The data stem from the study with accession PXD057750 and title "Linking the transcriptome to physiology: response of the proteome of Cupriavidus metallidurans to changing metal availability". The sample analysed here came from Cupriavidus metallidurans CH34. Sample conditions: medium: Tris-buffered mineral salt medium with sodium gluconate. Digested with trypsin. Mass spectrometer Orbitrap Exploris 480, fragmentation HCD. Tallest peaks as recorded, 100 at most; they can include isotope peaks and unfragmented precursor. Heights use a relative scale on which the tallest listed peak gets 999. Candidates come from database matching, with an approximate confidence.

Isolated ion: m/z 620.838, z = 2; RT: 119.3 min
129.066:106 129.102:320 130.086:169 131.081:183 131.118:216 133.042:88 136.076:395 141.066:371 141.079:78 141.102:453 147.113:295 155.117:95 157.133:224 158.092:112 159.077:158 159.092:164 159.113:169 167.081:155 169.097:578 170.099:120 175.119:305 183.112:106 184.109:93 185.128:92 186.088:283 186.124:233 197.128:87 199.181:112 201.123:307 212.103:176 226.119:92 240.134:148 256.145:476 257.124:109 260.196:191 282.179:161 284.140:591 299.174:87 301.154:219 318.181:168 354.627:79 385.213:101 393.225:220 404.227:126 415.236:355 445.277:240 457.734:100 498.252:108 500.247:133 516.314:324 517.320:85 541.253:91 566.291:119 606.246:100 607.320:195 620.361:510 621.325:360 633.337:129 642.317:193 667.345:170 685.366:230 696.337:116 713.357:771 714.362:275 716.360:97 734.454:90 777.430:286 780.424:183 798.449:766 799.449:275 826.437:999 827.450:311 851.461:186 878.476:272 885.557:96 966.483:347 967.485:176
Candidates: {"RIDDAAALPWI": "confident, 99%"}
Molecular formula: C57H89N15O16 | Bonds covered: 6 of 10 | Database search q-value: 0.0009 | Precursor neutral mass: 1239.661 Da | Stretches of unproven order: R1-D3, W10-I11
Ions assigned:
imm W	159.092
y2	318.181
b3	385.213
y3	415.236
b4	500.247
b6	642.317
a7	685.366
b7-17	696.337
b7	713.357
b7 13C	714.362
a8	798.449
a8 13C	799.449
b8	826.437